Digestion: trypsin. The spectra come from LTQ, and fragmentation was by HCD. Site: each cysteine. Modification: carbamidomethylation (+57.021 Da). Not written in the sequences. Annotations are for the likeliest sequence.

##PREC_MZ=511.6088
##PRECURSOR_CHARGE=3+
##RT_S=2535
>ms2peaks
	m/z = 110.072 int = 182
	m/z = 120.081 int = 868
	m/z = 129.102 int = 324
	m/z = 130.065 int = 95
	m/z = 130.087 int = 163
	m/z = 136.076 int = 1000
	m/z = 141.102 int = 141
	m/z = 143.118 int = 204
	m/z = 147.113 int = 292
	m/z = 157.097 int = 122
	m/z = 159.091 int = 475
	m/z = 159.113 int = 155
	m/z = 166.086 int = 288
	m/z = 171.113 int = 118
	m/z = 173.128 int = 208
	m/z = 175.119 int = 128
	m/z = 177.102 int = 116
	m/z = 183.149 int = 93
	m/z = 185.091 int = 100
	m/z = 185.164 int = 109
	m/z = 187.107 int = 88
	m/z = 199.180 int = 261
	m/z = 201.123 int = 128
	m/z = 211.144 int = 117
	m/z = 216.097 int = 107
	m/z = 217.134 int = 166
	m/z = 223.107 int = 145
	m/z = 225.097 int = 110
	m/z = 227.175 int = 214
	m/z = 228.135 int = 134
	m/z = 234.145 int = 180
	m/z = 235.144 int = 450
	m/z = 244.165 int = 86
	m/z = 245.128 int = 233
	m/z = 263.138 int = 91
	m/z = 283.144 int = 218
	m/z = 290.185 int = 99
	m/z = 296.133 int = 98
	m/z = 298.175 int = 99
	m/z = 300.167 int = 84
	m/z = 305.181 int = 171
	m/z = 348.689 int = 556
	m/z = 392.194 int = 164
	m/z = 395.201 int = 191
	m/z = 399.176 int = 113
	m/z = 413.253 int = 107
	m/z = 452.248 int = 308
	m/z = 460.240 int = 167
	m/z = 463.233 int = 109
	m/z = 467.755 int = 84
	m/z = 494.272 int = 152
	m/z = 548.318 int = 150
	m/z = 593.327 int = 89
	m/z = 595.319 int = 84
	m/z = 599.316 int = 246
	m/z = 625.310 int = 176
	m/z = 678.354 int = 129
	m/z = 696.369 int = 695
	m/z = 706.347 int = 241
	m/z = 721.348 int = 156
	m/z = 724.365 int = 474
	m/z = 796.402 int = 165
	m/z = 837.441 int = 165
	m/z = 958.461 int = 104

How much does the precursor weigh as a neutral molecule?
1531.805 Da, obtained as 3 × (m/z − 1.00728).

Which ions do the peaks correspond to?
110.072: immonium H; 120.081: immonium F; 129.102: y1-H2O; 130.087: y1-NH3; 143.118: a2; 147.113: y1; 171.113: b2; 173.128: internal VT-CO; 183.149: internal LP-CO; 201.123: internal VT; 211.144: internal LP; 217.134: internal PF-CO; 225.097: internal SH; 234.145: y2; 245.128: internal PF; 296.133: internal ASH; 300.167: y5^2; 305.181: y3; 348.689: y6^2; 392.194: internal PFF; 395.201: b4; 452.248: y4; 463.233: internal PFFA; 467.755: b9^2; 494.272: b5; 595.319: b6; 599.316: y5; 678.354: y6-H2O; 696.369: y6; 706.347: b7-H2O; 724.365: b7; 837.441: b8

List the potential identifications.
#1 VASHVTELPFFASK (99%)